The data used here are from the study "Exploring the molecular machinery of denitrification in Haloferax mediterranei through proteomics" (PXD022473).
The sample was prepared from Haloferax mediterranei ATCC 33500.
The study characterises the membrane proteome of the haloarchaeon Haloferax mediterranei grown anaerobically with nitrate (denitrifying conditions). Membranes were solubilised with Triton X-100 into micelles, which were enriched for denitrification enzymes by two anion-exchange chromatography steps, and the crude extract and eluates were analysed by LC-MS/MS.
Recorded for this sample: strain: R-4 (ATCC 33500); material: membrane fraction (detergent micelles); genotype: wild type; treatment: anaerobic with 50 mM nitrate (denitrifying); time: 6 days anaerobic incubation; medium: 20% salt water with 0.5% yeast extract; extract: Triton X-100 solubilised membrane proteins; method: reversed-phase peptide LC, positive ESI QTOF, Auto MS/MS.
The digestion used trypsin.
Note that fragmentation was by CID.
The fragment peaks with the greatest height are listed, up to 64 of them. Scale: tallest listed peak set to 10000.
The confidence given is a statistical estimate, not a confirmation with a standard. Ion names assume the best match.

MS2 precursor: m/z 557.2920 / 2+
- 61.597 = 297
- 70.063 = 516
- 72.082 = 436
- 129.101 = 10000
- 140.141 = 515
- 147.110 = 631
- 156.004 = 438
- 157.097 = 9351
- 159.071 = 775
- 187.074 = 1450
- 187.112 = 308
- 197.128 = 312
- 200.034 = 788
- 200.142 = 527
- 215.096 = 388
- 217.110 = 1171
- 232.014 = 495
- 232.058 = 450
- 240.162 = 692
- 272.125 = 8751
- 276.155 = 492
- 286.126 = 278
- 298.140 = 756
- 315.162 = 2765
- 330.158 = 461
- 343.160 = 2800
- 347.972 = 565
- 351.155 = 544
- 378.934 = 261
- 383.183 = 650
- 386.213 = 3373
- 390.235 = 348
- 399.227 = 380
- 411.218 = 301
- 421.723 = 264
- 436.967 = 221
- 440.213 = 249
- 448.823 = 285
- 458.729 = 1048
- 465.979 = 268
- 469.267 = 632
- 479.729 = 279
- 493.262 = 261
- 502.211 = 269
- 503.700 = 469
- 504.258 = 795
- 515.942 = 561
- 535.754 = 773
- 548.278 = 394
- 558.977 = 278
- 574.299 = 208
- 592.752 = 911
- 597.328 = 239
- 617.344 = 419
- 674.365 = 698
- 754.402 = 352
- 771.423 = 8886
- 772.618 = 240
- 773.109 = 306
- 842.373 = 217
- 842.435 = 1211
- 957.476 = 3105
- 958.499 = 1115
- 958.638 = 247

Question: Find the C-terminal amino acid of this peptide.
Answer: Residue: lysine (K).

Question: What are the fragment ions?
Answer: y1 +K at 147.110; y2 +E at 276.155; y4 +DL at 504.258; y5 +I at 617.344; y6 +G at 674.365; y7 +P at 771.423; y7++ at 386.213; y9 +DA at 957.476; b2 +GV at 157.097; b3 +D at 272.125; b4 +A at 343.160; b5 +P at 440.213; y7-NH3 at 754.402; a2 at 129.101; a4 at 315.162; parent-H2O++ at 548.278; immonium P at 70.063; immonium V at 72.082

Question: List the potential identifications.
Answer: GVDAPGIDLEK, 99%

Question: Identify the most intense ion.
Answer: The ion observed at m/z 129.101 is a2. It represents the first 2 residues (GV), charge 1+, minus CO.

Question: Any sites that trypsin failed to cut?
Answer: No.

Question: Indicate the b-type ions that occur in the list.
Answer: b2, b3, b4 and b5.